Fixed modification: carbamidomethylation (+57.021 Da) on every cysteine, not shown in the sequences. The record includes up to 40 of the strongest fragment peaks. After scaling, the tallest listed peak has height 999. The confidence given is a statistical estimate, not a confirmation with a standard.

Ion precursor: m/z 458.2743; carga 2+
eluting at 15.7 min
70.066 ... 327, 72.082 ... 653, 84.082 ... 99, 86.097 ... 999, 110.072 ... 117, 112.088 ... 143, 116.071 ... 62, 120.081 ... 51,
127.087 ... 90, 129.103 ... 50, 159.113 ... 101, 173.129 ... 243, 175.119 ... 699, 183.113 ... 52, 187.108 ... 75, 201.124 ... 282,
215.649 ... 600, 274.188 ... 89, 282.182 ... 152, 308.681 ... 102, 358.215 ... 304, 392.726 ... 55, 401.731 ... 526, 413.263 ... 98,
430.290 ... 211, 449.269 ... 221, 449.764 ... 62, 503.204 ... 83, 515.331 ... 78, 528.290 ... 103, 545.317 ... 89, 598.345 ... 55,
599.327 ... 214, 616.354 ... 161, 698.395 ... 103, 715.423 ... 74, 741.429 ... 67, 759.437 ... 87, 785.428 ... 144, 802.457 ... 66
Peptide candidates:
1. LSVADVRR	confident
Matched intensity: 78%; Bonds covered: 6 of 7; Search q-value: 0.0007; Source protein: Proteasome subunit alpha (prcA, A0A0S4L2E2); Taxon: Candidatus Nitrospira; Neutral mass: 914.534 Da
Labelled peaks: y1 = 175.119; y3 = 430.290; y4 = 545.317; y5 = 616.354; y5++ = 308.681; y6 = 715.423; y6++ = 358.215; y7 = 802.457; y7++ = 401.731; b2 = 201.124; b7 = 741.429; y3-NH3 = 413.263; y4-NH3 = 528.290; y5-H2O = 598.345; y5-NH3 = 599.327; y6-NH3 = 698.395; y7-NH3 = 785.428; y7-H2O++ = 392.726; b2-H2O = 183.113; b3-H2O = 282.182; a2 = 173.129; precursor-H2O++ = 449.269; precursor-NH3++ = 449.764; SV-CO internal = 159.113; SV internal = 187.108; Imm-V = 72.082; Imm-L/I = 86.097; Imm-R-NH3 = 112.088

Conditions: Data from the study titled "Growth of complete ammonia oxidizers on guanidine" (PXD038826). The sample was obtained from Candidatus Nitrospira inopinata. Proteolysis was carried out with trypsin. Spectra from Q Exactive HF, fragmentation method HCD.